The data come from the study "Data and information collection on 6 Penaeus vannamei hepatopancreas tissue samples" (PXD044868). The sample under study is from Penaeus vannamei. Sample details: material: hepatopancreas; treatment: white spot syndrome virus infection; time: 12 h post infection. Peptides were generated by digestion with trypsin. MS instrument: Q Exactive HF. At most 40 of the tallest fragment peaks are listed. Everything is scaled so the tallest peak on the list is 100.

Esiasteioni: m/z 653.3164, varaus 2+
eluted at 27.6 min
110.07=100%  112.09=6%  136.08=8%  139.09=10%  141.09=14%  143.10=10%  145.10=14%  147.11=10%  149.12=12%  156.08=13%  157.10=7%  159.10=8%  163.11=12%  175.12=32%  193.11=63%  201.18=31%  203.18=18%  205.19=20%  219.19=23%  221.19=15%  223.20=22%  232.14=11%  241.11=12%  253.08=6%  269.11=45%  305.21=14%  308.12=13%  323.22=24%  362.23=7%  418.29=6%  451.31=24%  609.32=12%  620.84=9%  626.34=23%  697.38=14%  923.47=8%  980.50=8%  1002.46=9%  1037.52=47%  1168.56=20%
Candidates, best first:
  HMGGPEAPPAWR	secure, 99%
PTMs: none
Matched intensity: 45%
Bond coverage: 7 of 11
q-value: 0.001
Neutral mass: 1304.618 Da
Stretches of unproven order: P5-E6, P8-W11
Labelled peaks: Imm-H = 110.07 | Imm-R-NH3 = 112.09 | y1+ = 175.12 | a2+ = 241.11 | b2+ = 269.11 | b3-H2O+ = 308.12 | y5-NH3+ = 609.32 | y5+ = 626.34 | y6+ = 697.38 | y8+ = 923.47 | y9+ = 980.50 | y10+ = 1037.52 | y11+ = 1168.56